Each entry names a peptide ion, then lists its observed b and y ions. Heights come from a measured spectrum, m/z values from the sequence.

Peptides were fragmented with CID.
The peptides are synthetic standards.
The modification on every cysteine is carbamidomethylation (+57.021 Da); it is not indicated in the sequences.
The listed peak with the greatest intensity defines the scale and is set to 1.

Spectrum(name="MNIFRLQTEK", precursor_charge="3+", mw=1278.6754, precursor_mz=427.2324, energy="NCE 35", ms2=[(138.58, 0.01, "y2^2+"), (147.11, 0.01, "y1"), (189.11, 0.01, "y3^2+"), (246.09, 0.17, "b2"), (253.13, 0.01, "y4^2+"), (276.16, 0.01, "y2"), (309.68, 0.01, "y5^2+"), (331.68, 0.01, "b5^2+"), (359.17, 0.05, "b3"), (377.20, 0.02, "y3"), (387.73, 0.09, "y6^2+"), (388.22, 0.09, "b6^2+"), (452.25, 0.01, "b7^2+"), (461.26, 0.31, "y7^2+"), (502.77, 0.01, "b8^2+"), (505.26, 0.01, "y4"), (506.24, 0.01, "b4"), (517.80, 1.00, "y8^2+"), (567.29, 0.03, "b9^2+"), (574.82, 0.67, "y9^2+"), (618.35, 0.01, "y5"), (662.34, 0.01, "b5"), (774.45, 0.01, "y6"), (775.43, 0.01, "b6"), (903.49, 0.01, "b7"), (921.52, 0.01, "y7"), (1004.53, 0.01, "b8")])

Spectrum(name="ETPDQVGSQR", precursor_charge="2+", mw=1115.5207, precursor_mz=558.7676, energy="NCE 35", ms2=[(175.12, 0.01, "y1"), (231.10, 0.02, "b2"), (303.18, 0.03, "y2"), (328.15, 0.01, "b3"), (337.68, 0.01, "y6^2+"), (390.21, 0.05, "y3"), (395.20, 0.01, "y7^2+"), (443.18, 0.01, "b4"), (443.72, 1.00, "y8^2+"), (447.23, 0.39, "y4"), (494.25, 0.02, "y9^2+"), (546.30, 0.12, "y5"), (571.24, 0.01, "b5"), (670.30, 0.02, "b6"), (674.36, 0.03, "y6"), (727.33, 0.01, "b7"), (789.38, 0.01, "y7"), (814.36, 0.01, "b8"), (886.44, 0.08, "y8"), (942.42, 0.01, "b9"), (987.49, 0.01, "y9")])

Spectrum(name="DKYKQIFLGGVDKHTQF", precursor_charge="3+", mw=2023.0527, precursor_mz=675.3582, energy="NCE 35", ms2=[(204.10, 0.01, "b3^2+"), (244.13, 0.05, "b2"), (268.15, 0.01, "b4^2+"), (294.14, 0.04, "y2"), (330.68, 0.06, "y5^2+"), (332.18, 0.01, "b5^2+"), (388.19, 0.04, "y6^2+"), (388.72, 0.04, "b6^2+"), (395.19, 0.08, "y3"), (407.19, 0.09, "b3"), (437.72, 0.04, "y7^2+"), (462.25, 0.12, "b7^2+"), (466.24, 0.08, "y8^2+"), (494.75, 0.22, "y9^2+"), (518.79, 0.11, "b8^2+"), (532.25, 0.09, "y4"), (535.29, 0.09, "b4"), (547.31, 0.06, "b9^2+"), (551.29, 0.10, "y10^2+"), (625.35, 0.33, "b11^2+"), (660.35, 0.17, "y5"), (681.36, 0.05, "y12^2+"), (682.86, 0.11, "b12^2+"), (745.39, 0.18, "y13^2+"), (746.91, 0.08, "b13^2+"), (775.37, 0.30, "y6"), (776.43, 0.29, "b6"), (809.44, 0.35, "y14^2+"), (815.44, 0.19, "b14^2+"), (865.96, 0.32, "b15^2+"), (874.44, 0.09, "y7"), (890.97, 1.00, "y15^2+"), (923.50, 0.20, "b7"), (929.99, 0.09, "b16^2+"), (931.46, 0.19, "y8"), (988.48, 0.52, "y9"), (1036.58, 0.14, "b8"), (1093.60, 0.05, "b9"), (1101.57, 0.10, "y10"), (1150.63, 0.03, "b10"), (1248.64, 0.02, "y11"), (1249.69, 0.04, "b11"), (1361.72, 0.01, "y12"), (1364.72, 0.03, "b12"), (1489.78, 0.01, "y13"), (1492.82, 0.01, "b13")])

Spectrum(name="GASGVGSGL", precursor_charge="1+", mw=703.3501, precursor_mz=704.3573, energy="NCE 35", ms2=[(216.10, 0.01, "b3"), (273.12, 0.06, "b4"), (276.16, 0.02, "y3"), (333.18, 0.11, "y4"), (372.19, 0.78, "b5"), (429.21, 0.29, "b6"), (432.25, 0.15, "y5"), (489.27, 0.39, "y6"), (516.24, 0.55, "b7"), (573.26, 0.45, "b8"), (576.30, 1.00, "y7"), (647.34, 0.02, "y8")])

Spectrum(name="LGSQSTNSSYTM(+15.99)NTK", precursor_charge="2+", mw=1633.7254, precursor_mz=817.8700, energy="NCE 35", ms2=[(248.16, 0.03, "y2"), (258.14, 0.01, "b3"), (362.20, 0.17, "y3"), (386.20, 0.14, "b4"), (473.24, 0.06, "b5"), (474.21, 0.01, "y8^2+"), (509.24, 0.28, "y4"), (531.23, 0.01, "y9^2+"), (574.28, 0.04, "b6"), (610.29, 0.88, "y5"), (625.27, 0.02, "y11^2+"), (688.33, 0.19, "b7"), (689.30, 0.18, "y12^2+"), (732.82, 0.37, "y13^2+"), (761.33, 0.14, "y14^2+"), (773.35, 0.65, "y6"), (775.36, 0.13, "b8"), (860.38, 0.82, "y7"), (862.39, 0.07, "b9"), (947.41, 1.00, "y8"), (1025.45, 0.16, "b10"), (1061.46, 0.88, "y9"), (1126.50, 0.09, "b11"), (1162.50, 0.75, "y10"), (1249.54, 0.94, "y11"), (1273.54, 0.07, "b12"), (1377.60, 0.01, "y12"), (1387.58, 0.07, "b13"), (1464.63, 0.01, "y13"), (1488.63, 0.09, "b14"), (1521.65, 0.01, "y14")])

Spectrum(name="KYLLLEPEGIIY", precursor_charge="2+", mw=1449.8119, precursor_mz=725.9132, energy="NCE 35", ms2=[(292.17, 0.01, "b2"), (295.17, 0.22, "y2"), (405.25, 0.03, "b3"), (408.25, 0.01, "y3"), (429.26, 0.01, "b7^2+"), (465.27, 0.01, "y4"), (518.33, 0.10, "b4"), (522.29, 0.03, "b9^2+"), (578.83, 0.51, "b10^2+"), (594.31, 0.01, "y5"), (631.42, 0.62, "b5"), (635.38, 1.00, "b11^2+"), (691.37, 0.48, "y6"), (760.46, 0.49, "b6"), (820.41, 0.34, "y7"), (857.51, 0.01, "b7"), (933.49, 0.06, "y8"), (986.56, 0.03, "b8"), (1043.58, 0.07, "b9"), (1046.58, 0.05, "y9"), (1156.66, 0.97, "b10"), (1159.66, 0.02, "y10"), (1269.75, 0.11, "b11"), (1322.72, 0.01, "y11")])

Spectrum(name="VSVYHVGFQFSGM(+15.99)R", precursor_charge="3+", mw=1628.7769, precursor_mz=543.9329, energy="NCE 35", ms2=[(175.12, 0.14, "y1"), (187.11, 0.18, "b2"), (190.09, 0.01, "y3^2+"), (233.61, 0.01, "y4^2+"), (286.18, 0.07, "b3"), (293.65, 0.01, "b5^2+"), (307.14, 0.07, "y5^2+"), (322.15, 0.03, "y2"), (343.19, 0.04, "b6^2+"), (371.17, 0.08, "y6^2+"), (371.70, 0.08, "b7^2+"), (379.18, 0.22, "y3"), (444.71, 0.10, "y7^2+"), (445.23, 0.09, "b8^2+"), (466.21, 0.37, "y4"), (473.22, 0.09, "y8^2+"), (509.26, 0.34, "b9^2+"), (522.75, 0.26, "y9^2+"), (582.80, 0.12, "b10^2+"), (586.30, 0.08, "b5"), (591.28, 0.13, "y10^2+"), (613.28, 0.49, "y5"), (626.31, 0.19, "b11^2+"), (672.81, 0.98, "y11^2+"), (685.37, 0.09, "b6"), (722.35, 0.98, "y12^2+"), (728.34, 0.13, "b13^2+"), (741.33, 0.09, "y6"), (742.39, 0.06, "b7"), (765.86, 1.00, "y13^2+"), (888.40, 0.02, "y7"), (889.46, 0.06, "b8"), (945.42, 0.04, "y8"), (1017.52, 0.06, "b9"), (1044.49, 0.02, "y9"), (1164.58, 0.01, "b10"), (1181.55, 0.01, "y10"), (1251.62, 0.01, "b11")])

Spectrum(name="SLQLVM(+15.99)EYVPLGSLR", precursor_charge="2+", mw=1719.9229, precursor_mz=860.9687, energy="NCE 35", ms2=[(288.20, 0.01, "y2"), (329.18, 0.02, "b3"), (371.23, 0.01, "y7^2+"), (375.24, 0.01, "y3"), (432.26, 0.04, "y4"), (442.27, 0.03, "b4"), (517.29, 0.01, "y9^2+"), (541.33, 0.04, "b5"), (545.34, 0.01, "y5"), (640.34, 0.01, "y11^2+"), (642.39, 1.00, "y6"), (688.37, 0.03, "b6"), (696.88, 0.01, "y12^2+"), (741.46, 0.17, "y7"), (760.91, 0.08, "y13^2+"), (817.41, 0.05, "b7"), (817.45, 0.05, "y14^2+"), (904.53, 0.09, "y8"), (980.48, 0.12, "b8"), (1033.57, 0.08, "y9"), (1079.54, 0.46, "b9"), (1176.60, 0.01, "b10"), (1180.60, 0.20, "y10"), (1279.67, 0.06, "y11"), (1289.68, 0.03, "b11"), (1346.70, 0.02, "b12"), (1392.76, 0.04, "y12"), (1433.73, 0.01, "b13"), (1520.81, 0.01, "y13"), (1546.82, 0.01, "b14")])